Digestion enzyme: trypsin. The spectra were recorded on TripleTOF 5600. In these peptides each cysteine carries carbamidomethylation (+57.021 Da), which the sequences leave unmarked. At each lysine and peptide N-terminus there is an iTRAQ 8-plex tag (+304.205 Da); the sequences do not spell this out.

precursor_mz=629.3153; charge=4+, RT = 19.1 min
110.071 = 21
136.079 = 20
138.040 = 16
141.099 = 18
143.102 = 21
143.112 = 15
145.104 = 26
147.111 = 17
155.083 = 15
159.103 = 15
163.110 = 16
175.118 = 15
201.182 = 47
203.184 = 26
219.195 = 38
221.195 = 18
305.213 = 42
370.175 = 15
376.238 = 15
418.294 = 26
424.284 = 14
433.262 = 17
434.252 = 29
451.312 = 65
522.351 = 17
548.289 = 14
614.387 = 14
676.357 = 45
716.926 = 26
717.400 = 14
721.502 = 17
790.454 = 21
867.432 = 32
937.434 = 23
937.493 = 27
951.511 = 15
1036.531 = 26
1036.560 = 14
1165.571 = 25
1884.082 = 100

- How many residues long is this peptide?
  17 amino acid residues.

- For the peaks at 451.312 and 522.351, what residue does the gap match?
  The residue matching the gap of 71.039 is alanine (A), residue mass 71.037.

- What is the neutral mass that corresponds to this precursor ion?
  2513.232 Da = 4 × (m/z − 1.00728).

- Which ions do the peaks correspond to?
  451.312 y1 +K; 522.351 y2 +A; 867.432 y5 +DDD; 434.252 b1 +E; 548.289 b2 +N; 676.357 b3 +Q; 1036.531 b6 +FNV; 1165.571 b7 +E; 305.213 whole tag

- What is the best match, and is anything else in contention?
  ENQFNVEPGNTLDDDAK (secure, 99%)

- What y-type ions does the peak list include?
  y1, y2 and y5.

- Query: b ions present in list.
  b1, b2, b3, b6 and b7.

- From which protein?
  SLH domain-containing protein (Ahy_B05g073956, A0A444YXI4), residues 277 to 293; the same sequence is also encoded elsewhere (other genes: 1).

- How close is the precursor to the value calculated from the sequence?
  Computed m/z 629.3197, giving -6.9 ppm error.